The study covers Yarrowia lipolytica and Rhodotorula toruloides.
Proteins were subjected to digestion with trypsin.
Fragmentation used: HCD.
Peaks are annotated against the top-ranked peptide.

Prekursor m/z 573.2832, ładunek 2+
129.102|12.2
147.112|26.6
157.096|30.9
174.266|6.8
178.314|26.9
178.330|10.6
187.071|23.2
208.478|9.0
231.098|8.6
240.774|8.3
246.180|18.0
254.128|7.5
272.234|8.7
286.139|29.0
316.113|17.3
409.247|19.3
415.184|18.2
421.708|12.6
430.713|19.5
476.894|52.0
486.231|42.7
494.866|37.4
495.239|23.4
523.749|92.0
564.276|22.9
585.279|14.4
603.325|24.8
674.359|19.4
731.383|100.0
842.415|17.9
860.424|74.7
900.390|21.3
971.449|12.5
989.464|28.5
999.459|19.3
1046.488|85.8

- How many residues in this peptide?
  It contains 11 residues.

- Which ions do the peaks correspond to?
  129.102 = a2 | 147.112 = y1 | 157.096 = b2 | 187.071 = int. GE | 246.180 = y2 | 286.139 = b3 | 316.113 = int. GEE | 409.247 = y3 | 415.184 = b4 | 421.708 = y8-H2O^2 | 430.713 = y8^2 | 486.231 = y9-H2O^2 | 495.239 = y9^2 | 523.749 = y10^2 | 564.276 = p-H2O^2 | 603.325 = y5 | 674.359 = y6 | 731.383 = y7 | 842.415 = y8-H2O | 860.424 = y8 | 900.390 = b9 | 971.449 = y9-H2O | 989.464 = y9 | 999.459 = b10 | 1046.488 = y10

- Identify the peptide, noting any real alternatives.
  VGEEGAGHYVK (prob. 0.99)

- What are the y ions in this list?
  y1, y2, y3, y5, y6, y7, y8, y9 and y10.

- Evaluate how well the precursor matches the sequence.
  The mass error is +0.5 ppm, as the calculated m/z is 573.2829.